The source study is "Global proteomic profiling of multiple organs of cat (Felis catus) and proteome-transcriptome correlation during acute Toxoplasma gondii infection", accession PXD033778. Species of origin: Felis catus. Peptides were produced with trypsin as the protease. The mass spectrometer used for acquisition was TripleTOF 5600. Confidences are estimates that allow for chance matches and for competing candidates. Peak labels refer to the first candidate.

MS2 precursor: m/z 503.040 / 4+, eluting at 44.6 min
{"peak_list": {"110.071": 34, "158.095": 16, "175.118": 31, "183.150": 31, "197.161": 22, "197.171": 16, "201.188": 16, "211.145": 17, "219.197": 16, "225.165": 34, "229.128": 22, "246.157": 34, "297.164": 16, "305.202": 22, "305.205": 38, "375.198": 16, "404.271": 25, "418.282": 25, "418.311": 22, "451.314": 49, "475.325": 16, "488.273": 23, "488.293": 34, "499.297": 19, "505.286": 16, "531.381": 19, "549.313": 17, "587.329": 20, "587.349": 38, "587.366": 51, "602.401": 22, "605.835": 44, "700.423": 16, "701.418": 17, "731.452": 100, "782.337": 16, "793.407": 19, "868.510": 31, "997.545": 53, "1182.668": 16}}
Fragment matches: 110.071: imm. H | 158.095: y1-NH3 | 175.118: y1 | 229.128: y2-NH3 | 246.157: y2 | 375.198: y3 | 488.273: y4 | 531.381: b2 | 587.349: y5 | 602.401: b3 | 605.835: b8++ | 700.423: y6 | 731.452: b4 | 868.510: b5 | 997.545: b6
Ranking:
  [+304.2054]-LLAEHEVNVLVLEAR | 90%
Mods: an iTRAQ 8-plex tag on the N-terminus
Molecular formula: C83[13C]7H153N24[15N]O26
Bond coverage: 12 of 14
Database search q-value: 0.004
Protein's organism: Felis catus
Precursor neutral mass: 2008.131 Da